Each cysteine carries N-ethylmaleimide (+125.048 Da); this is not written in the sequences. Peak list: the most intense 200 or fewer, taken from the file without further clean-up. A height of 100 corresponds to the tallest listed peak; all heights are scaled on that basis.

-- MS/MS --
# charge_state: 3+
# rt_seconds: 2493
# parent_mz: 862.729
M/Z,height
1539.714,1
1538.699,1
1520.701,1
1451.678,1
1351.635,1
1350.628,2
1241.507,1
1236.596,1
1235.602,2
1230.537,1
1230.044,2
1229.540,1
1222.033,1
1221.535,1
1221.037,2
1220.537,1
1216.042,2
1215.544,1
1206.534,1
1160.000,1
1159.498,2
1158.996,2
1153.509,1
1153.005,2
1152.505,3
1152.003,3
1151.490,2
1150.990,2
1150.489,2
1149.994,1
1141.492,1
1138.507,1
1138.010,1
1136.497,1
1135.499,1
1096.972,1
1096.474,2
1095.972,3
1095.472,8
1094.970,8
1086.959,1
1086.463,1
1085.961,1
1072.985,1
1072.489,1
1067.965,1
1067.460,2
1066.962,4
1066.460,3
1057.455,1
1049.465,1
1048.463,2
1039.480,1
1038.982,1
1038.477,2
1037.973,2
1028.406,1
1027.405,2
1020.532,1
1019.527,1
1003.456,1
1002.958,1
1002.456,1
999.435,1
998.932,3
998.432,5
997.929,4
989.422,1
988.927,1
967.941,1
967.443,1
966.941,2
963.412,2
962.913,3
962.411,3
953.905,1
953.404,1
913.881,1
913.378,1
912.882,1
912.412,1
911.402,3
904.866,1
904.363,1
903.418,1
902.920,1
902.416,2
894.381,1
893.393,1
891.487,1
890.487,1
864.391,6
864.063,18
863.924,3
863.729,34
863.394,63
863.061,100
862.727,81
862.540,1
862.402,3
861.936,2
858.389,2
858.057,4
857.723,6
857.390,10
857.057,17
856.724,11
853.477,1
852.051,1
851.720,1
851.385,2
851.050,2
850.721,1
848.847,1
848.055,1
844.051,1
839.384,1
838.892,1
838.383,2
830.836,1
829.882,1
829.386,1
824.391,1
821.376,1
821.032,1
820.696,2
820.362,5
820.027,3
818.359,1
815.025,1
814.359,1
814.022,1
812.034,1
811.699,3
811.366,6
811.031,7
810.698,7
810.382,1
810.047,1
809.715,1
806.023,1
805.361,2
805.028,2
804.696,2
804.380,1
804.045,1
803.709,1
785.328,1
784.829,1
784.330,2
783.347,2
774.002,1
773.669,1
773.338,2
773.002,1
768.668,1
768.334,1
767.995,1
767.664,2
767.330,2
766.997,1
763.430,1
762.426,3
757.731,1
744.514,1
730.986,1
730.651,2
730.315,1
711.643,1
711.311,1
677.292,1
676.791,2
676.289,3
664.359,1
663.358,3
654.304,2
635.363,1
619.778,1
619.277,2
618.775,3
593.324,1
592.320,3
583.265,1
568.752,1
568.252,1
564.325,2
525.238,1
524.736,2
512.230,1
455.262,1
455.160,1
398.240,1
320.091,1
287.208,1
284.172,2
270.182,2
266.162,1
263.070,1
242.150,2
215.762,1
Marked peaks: y2 284.17; y3 512.23; y4 583.27; y5 654.30; y6 783.35; y7 911.40; y8 1048.46; y8^2+ 524.74; y9 1135.50; y9^2+ 568.25; y10^2+ 618.78; y11^2+ 676.29; y13^2+ 784.33; y14^2+ 848.85; y15^2+ 912.88; y16^2+ 962.41; y17^2+ 997.93; y18^2+ 1066.46; y19^2+ 1094.97; y20^2+ 1159.00; y20^3+ 773.00; y21^2+ 1215.54; y21^3+ 810.70; b3 270.18; b4 398.24; b5 455.26; b6 592.32; b7 663.36; b8 762.43; b9 890.49; b10 1019.53; b12 1235.60; b13 1350.63; b14 1451.68; b15 1538.70; b16^2+ 838.38; b17^2+ 902.42; b18^2+ 966.94; b19^2+ 1002.46; b20^2+ 1037.97; b21^2+ 1152.00; b22^2+ 1220.54; y2-18 266.16; y7-18 893.39; y7-17 894.38; y15-17^2+ 904.36; y16-18^2+ 953.40; y17-18^2+ 988.93; y18-18^2+ 1057.46; y19-18^2+ 1085.96; y19-17^2+ 1086.46; y20-18^2+ 1149.99; y20-17^2+ 1150.49; y21-18^2+ 1206.53; b15-18 1520.70; b16-18^2+ 829.39; b16-17^2+ 829.88; a6 564.33; a7 635.36; p-18^3+ 856.72; p^3+ 862.73; internal LQ 242.15; y8^2+ isotope 525.24; y9^2+ isotope 568.75; b6 isotope 593.32; y10^2+ isotope 619.28; y10^2+ 2nd isotope 619.78; b7 isotope 664.36; y11^2+ isotope 676.79; y11^2+ 2nd isotope 677.29; b8 isotope 763.43; y20^3+ isotope 773.34; y20^3+ 2nd isotope 773.67; y20^3+ 3rd isotope 774.00; y13^2+ isotope 784.83; y13^2+ 2nd isotope 785.33; y21^3+ isotope 811.03; y21^3+ 2nd isotope 811.37; y21^3+ 3rd isotope 811.70; b16^2+ isotope 838.89; p-18^3+ isotope 857.06; p-18^3+ 2nd isotope 857.39; p-18^3+ 3rd isotope 857.72; p^3+ isotope 863.06; p^3+ 2nd isotope 863.39; p^3+ 3rd isotope 863.73; b9 isotope 891.49; b17^2+ isotope 902.92; b17^2+ 2nd isotope 903.42; y15-17^2+ isotope 904.87; y7 isotope 912.41; y15^2+ isotope 913.38; y15^2+ 2nd isotope 913.88; y16-18^2+ isotope 953.91; y16^2+ isotope 962.91; y16^2+ 2nd isotope 963.41; b18^2+ isotope 967.44; b18^2+ 2nd isotope 967.94; y17-18^2+ isotope 989.42; y17^2+ isotope 998.43; y17^2+ 2nd isotope 998.93; y17^2+ 3rd isotope 999.44; b19^2+ isotope 1002.96; b19^2+ 2nd isotope 1003.46; b10 isotope 1020.53; b20^2+ isotope 1038.48; b20^2+ 2nd isotope 1038.98; b20^2+ 3rd isotope 1039.48; y8 isotope 1049.47; y18^2+ isotope 1066.96; y18^2+ 2nd isotope 1067.46; y18^2+ 3rd isotope 1067.97; y19-17^2+ isotope 1086.96; y19^2+ isotope 1095.47; y19^2+ 2nd isotope 1095.97; y19^2+ 3rd isotope 1096.47; y9 isotope 1136.50; y20-17^2+ isotope 1150.99; y20-17^2+ 2nd isotope 1151.49; b21^2+ isotope 1152.51; b21^2+ 2nd isotope 1153.01; b21^2+ 3rd isotope 1153.51; y20^2+ isotope 1159.50; y20^2+ 2nd isotope 1160.00; y21^2+ isotope 1216.04; b22^2+ isotope 1221.04; b22^2+ 2nd isotope 1221.54; b22^2+ 3rd isotope 1222.03; b12 isotope 1236.60; b13 isotope 1351.64; b15 isotope 1539.71
Shortlist:
- GVLQGHAVQETDDTSHQEAACHK, almost certain, 99%
Formula: C106H164N34O40S | Calculated monoisotopic mass: 2585.1565 Da | Share of listed intensity explained: 83% | Bond coverage: 20 of 22 | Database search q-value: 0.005 | From protein: Alpha-1-antiproteinase (SERPINA1, P34955) | Organism: Bos taurus

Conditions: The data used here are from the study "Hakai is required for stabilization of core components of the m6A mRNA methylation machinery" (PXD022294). In terms of species, the sample is from Drosophila melanogaster. Conditions of this sample: strain: S2R+; material: cells; silac mix: Hakai knockdown (heavy) vs lacZ control knockdown (light), forward. Protease for the digest: trypsin. Peptides were fragmented with HCD and the spectra were recorded on Q Exactive Plus.